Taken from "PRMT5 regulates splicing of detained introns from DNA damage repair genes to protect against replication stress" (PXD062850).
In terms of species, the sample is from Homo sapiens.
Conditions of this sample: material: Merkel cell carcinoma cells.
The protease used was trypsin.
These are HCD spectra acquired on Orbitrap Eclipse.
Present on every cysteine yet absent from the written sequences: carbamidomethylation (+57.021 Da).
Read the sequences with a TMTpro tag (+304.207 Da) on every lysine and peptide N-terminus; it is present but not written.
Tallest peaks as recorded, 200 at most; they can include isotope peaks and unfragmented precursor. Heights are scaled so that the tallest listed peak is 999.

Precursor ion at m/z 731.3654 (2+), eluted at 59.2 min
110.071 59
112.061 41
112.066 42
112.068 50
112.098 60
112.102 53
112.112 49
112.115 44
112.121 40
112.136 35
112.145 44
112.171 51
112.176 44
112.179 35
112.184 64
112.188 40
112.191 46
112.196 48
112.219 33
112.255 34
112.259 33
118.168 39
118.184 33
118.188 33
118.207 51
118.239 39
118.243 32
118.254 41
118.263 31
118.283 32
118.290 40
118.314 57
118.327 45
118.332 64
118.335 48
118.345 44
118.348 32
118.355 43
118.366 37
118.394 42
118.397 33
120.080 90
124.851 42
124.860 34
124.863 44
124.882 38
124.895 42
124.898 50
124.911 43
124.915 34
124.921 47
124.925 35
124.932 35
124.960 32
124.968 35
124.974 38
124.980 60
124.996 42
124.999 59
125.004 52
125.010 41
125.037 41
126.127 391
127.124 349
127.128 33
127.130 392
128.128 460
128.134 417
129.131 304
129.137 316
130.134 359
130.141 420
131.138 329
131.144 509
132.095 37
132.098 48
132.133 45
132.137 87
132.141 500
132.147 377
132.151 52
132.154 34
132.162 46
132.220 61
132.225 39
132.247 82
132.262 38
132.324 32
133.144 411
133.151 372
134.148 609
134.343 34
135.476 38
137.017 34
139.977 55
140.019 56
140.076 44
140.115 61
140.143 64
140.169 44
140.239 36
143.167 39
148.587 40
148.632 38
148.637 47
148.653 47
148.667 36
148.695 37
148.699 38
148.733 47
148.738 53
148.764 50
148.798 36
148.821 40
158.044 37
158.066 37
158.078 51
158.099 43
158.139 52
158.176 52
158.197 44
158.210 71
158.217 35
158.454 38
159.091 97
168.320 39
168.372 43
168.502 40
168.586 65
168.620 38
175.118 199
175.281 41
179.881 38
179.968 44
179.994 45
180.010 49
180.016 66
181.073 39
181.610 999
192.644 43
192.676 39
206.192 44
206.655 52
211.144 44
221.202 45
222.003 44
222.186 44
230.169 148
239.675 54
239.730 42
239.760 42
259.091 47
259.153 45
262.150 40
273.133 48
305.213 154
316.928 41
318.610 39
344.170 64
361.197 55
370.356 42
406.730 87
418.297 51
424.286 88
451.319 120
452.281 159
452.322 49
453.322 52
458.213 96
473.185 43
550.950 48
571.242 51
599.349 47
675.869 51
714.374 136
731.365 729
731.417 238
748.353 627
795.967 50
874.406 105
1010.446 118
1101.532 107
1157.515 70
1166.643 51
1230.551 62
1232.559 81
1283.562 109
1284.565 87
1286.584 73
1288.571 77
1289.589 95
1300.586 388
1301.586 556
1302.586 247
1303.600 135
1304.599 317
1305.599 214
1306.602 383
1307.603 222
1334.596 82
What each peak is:
175.118: y1 +R
361.197: y2 +W
748.353: y5 +CLN
1010.446: y7 +FD
452.281: b1 +F
599.349: b2 +F
714.374: b3 +D
874.406: b4 +C
1101.532: b6 +LN
344.170: y2-NH3
458.213: y3-NH3
424.286: a1
731.365: precursor 2+
120.080: immonium F
159.091: immonium W
305.213: intact tag
126.127: reporter ion
127.124: reporter ion
127.128: reporter ion
127.130: reporter ion
128.128: reporter ion
128.134: reporter ion
129.131: reporter ion
129.137: reporter ion
130.134: reporter ion
130.141: reporter ion
131.138: reporter ion
131.144: reporter ion
132.137: reporter ion
132.141: reporter ion
132.147: reporter ion
132.151: reporter ion
132.154: reporter ion
133.144: reporter ion
133.151: reporter ion
134.148: reporter ion
Top hit: FFDCLNWR
Certainty: 98%
Modified residues: only the fixed ones; Elemental formula: C62[13C]7H97N15[15N]2O16S; Calculated mass: 1460.7195 Da; Source protein: CCR4-NOT transcription complex subunit 2 (CNOT2, Q9NZN8); Position in protein: 501-508; Species: Homo sapiens; Residues the ladder does not order: L5-N6